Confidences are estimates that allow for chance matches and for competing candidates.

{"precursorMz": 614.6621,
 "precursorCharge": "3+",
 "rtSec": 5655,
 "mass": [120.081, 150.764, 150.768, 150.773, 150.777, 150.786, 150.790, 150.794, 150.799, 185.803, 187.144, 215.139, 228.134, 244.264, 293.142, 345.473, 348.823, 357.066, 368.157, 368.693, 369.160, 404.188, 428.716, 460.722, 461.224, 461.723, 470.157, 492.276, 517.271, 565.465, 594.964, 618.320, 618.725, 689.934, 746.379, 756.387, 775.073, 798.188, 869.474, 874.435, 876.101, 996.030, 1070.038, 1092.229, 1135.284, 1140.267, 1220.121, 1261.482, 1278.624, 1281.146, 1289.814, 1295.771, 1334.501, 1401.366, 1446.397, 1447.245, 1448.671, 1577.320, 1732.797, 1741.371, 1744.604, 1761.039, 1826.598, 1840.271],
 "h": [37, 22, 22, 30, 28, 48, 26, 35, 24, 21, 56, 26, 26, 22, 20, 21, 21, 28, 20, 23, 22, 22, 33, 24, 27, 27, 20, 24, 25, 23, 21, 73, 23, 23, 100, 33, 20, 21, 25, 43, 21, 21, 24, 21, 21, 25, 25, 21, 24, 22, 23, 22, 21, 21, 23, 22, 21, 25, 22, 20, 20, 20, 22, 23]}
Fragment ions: {"y6": 746.379, "y5": 618.320, "a2": 187.144, "y7": 874.435, "b7": 756.387, "y7-H2O++": 428.716, "b2": 215.139, "b8": 869.474, "y4": 517.271, "y3": 404.188}
Top hit: TLQENIGIVQQTLNDR, confident, 99%
Formula: C77H132N24O28
Calculated monoisotopic mass: 1840.9643 Da
Precursor mass error: +0.1 ppm
Bonds covered: 8 of 15
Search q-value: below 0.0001
Neutral mass: 1840.964 Da
Order taken from the database: T1-L2, Q3-G7, N14-R16

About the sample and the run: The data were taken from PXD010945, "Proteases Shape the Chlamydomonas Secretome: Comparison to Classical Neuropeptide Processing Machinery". The analysed material came from Chlamydomonas reinhardtii. Experimental condition: material: soluble secretome of mating gametes; extract: SDS-PAGE gel slice, tryptic digest. Protease used: trypsin. The instrument was Orbitrap Fusion.